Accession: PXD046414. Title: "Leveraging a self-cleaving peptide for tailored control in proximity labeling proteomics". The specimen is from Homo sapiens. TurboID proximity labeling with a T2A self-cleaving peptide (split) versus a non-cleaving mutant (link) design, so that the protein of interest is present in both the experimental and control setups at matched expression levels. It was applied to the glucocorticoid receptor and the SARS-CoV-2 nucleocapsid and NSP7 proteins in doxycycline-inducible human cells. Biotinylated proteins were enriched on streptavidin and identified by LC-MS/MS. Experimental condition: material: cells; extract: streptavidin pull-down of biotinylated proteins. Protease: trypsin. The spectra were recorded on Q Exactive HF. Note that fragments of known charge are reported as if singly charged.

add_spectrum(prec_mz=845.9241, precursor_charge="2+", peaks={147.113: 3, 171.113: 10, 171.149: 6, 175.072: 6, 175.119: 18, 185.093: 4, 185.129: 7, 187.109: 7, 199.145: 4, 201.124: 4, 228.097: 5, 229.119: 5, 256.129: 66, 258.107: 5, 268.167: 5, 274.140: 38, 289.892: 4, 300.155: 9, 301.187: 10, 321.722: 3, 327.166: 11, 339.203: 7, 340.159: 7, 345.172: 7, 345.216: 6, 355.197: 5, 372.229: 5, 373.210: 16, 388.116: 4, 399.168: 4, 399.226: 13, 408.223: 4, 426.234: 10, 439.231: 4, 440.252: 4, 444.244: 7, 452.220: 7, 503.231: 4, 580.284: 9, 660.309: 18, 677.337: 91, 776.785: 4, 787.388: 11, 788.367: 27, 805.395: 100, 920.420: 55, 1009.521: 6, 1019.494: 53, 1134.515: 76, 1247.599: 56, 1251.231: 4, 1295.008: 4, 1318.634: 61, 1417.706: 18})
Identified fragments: int. VA 171.113; int. VV-CO 171.149; b2 175.072; y1 175.119; int. AL 185.129; int. SV 187.109; int. VV 199.145; int. LD-CO 201.124; int. LD 229.119; b3-H2O 256.129; b3 274.140; int. ALD 300.155; int. PGAN 340.159; b4-H2O 355.197; b4 373.210; int. VALD 399.226; b5-H2O 426.234; b5 444.244; y3 452.220; y5 580.284; y6-NH3 660.309; y6 677.337; y7-NH3 788.367; y7 805.395; y8 920.420; y9 1019.494; y10 1134.515; y11 1247.599; y12 1318.634; y13 1417.706
Best hit: SSVVALDVDQPGANYR
Estimated probability: 0.99
PTMs: none; Theoretical neutral mass: 1689.8322 Da; Error: +0.8 ppm; Backbone bonds with an ion: 12 of 15; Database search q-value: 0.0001; From protein: Zinc finger protein 217 (ZNF217, O75362); Position in protein: 922-937; Species: Homo sapiens; Stretches of unproven order: G12-A13, N14-Y15